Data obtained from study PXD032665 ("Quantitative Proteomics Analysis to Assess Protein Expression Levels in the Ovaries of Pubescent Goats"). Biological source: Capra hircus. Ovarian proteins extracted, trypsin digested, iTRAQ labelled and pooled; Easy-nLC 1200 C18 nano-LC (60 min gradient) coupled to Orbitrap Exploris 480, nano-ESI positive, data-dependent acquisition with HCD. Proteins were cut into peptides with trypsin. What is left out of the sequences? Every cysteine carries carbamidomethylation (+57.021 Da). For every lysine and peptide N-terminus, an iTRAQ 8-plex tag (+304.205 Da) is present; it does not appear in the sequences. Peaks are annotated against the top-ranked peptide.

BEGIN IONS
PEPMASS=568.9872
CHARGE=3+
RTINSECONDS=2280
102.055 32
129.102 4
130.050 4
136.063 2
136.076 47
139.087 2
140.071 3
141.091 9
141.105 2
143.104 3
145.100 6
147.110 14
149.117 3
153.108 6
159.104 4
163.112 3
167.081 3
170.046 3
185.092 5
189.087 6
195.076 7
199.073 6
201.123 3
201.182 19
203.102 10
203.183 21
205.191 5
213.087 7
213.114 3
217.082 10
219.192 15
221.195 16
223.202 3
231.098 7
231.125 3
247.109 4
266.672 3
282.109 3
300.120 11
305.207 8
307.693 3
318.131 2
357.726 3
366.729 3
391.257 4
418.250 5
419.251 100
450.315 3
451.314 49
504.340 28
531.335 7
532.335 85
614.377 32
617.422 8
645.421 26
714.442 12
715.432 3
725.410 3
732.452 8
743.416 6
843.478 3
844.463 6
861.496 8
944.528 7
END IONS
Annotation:
ion	m/z
y1	451.314
y2	614.377
y2^2	307.693
y3	743.416
y4	844.463
b1	419.251
b2	532.335
b3	645.421
b4	732.452
b5	861.496
y3-H2O	725.410
b4-H2O	714.442
b4-NH3	715.432
b5-H2O	843.478
b6-H2O	944.528
a1	391.257
a2	504.340
a3	617.422
int SE-CO	189.087
int LS	201.123
int ET-CO	203.102
int ET-H2O	213.087
int SE	217.082
int ET	231.098
E immonium	102.055
Y immonium	136.076
Ranked matches: {"NLLSETEYK": "99%"}
Modified residues: only the fixed ones | Formula: C62[13C]14H125N17[15N]2O24 | Calculated mass: 1703.9555 Da | Precursor mass error: -9.2 ppm | Intensity explained: 70% | Backbone bonds with an ion: 8 of 8 | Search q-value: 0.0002 | Observed mass: 1703.940 Da